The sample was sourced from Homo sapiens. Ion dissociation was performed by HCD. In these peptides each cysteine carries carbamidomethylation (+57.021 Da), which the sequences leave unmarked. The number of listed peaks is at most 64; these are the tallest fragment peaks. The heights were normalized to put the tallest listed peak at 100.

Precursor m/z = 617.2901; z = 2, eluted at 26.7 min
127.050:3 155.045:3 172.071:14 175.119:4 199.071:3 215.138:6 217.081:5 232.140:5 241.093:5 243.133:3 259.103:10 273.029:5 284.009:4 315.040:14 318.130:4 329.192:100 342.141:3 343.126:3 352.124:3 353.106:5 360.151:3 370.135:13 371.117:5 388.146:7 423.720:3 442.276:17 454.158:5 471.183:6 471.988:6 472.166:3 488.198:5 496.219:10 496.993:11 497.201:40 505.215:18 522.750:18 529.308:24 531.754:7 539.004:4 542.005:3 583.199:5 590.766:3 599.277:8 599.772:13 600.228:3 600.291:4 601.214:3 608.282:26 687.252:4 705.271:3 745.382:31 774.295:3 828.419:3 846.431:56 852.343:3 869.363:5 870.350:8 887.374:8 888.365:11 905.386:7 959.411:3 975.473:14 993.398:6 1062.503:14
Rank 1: GNSQ[+0.9840]TESSLPGR - secure, 99%
Mods: deamidation on Q4
Calculated mass: 1232.5633 Da
Explained intensity: 68%
Protein: C-Jun-amino-terminal kinase-interacting protein 3 (MAPK8IP3, Q9UPT6)
Protein's organism: Homo sapiens
Observed mass: 1232.566 Da
Residues whose order the peaks leave open: G1-N2, E6-S7
Peaks accounted for: 329.192: y3, 846.431: y8, 745.382: y7, 608.282: p-H2O++, 529.308: y5, 522.750: y10-H2O++, 442.276: y4, 1062.503: y10, 172.071: b2, 975.473: y9, 370.135: b4-H2O, 888.365: b9-NH3, 259.103: b3, 887.374: b9-H2O, 905.386: b9, 531.754: y10++, 388.146: b4, 471.183: b5-H2O, 232.140: y2, 241.093: b3-H2O, 217.081: SQ[+0.9840] internal, 371.117: b4-NH3, 687.252: b7-H2O, 175.119: y1, 318.130: SQ[+0.9840]T internal, 601.214: b6-NH3, 472.166: b5-NH3, 828.419: y8-H2O, 199.071: SQ[+0.9840]-H2O internal, 774.295: b8-H2O, 155.045: b2-NH3, 360.151: a4, 600.228: b6-H2O, 423.720: y8++, 705.271: b7